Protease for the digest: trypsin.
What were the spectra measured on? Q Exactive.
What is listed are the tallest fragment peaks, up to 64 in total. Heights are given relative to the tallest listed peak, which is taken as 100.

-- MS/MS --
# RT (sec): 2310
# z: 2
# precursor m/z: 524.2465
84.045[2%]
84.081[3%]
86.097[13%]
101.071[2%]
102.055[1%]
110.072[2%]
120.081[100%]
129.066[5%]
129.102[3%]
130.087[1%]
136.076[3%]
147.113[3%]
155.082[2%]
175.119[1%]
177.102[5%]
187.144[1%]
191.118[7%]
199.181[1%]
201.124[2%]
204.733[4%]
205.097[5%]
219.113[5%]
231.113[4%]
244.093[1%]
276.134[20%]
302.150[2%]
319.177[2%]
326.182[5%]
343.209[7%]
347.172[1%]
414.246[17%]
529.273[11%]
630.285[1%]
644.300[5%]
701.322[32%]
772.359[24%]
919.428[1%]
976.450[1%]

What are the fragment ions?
{"101.071": "a2", "120.081": "Imm-F", "129.066": "b2", "177.102": "internal-GF-CO", "191.118": "internal-FA-CO", "205.097": "internal-GF", "219.113": "internal-FA", "244.093": "internal-AGD", "276.134": "b3", "319.177": "a4", "326.182": "y3-NH3", "343.209": "y3", "347.172": "b4", "414.246": "y4", "529.273": "y5", "644.300": "y6", "701.322": "y7", "772.359": "y8", "919.428": "y9", "976.450": "y10"}

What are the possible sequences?
- AGFAGDDAPRA | 99%

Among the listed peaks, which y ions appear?
y3, y4, y5, y6, y7, y8, y9 and y10.

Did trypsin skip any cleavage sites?
Number missed: 1, directly after R10.

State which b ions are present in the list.
b2, b3 and b4.

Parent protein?
Actin (ACT1, A0A1Q9DJP6, Symbiodinium microadriaticum), residues 1128 to 1138 (shared; other genes: 3).